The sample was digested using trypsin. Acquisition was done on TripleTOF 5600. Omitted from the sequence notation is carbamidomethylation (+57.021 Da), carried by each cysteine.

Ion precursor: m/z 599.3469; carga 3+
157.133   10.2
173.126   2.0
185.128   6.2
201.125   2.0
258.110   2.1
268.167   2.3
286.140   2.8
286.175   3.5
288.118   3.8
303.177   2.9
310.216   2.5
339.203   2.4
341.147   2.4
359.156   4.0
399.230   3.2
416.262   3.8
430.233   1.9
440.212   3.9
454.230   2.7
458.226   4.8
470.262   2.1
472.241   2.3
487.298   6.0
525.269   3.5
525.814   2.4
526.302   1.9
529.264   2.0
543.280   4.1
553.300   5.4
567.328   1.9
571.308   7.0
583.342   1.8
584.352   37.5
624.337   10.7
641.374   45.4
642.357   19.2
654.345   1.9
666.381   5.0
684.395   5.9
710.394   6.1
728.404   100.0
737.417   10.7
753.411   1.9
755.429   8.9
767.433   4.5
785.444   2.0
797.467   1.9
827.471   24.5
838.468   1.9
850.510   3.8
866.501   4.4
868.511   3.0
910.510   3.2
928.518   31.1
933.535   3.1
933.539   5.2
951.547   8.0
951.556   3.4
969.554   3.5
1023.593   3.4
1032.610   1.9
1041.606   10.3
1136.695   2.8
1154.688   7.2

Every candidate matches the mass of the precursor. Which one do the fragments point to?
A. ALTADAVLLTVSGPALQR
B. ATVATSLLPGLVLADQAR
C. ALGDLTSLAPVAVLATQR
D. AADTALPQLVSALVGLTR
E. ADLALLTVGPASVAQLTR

Chosen: A (ALTADAVLLTVSGPALQR). Ion types: b and y; matched: 17 for A, 0 for B, 4 for C, 4 for D and 2 for E.

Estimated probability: 99%
Assigned peaks: 157.133 (a2+), 185.128 (b2+), 201.125 (internal-TV), 258.110 (internal-ADA), 268.167 (b3-H2O+), 286.140 (internal-DAV), 286.175 (b3+), 288.118 (internal-TAD), 303.177 (y2+), 339.203 (b4-H2O+), 359.156 (internal-TADA), 399.230 (y3-NH3+), 416.262 (y3+), 454.230 (b5-H2O+), 472.241 (b5+), 487.298 (y4+), 525.269 (b6-H2O+), 543.280 (b6+), 567.328 (y5-NH3+), 584.352 (y5+), 624.337 (b7-H2O+), 641.374 (y6+), 710.394 (y7-H2O+), 728.404 (y7+), 737.417 (b8-H2O+), 755.429 (b8+), 827.471 (y8+), 850.510 (b9-H2O+), 868.511 (b9+), 910.510 (y9-H2O+), 928.518 (y9+), 951.547 (b10-H2O+), 969.554 (b10+), 1023.593 (y10-H2O+), 1041.606 (y10+), 1154.688 (y11+)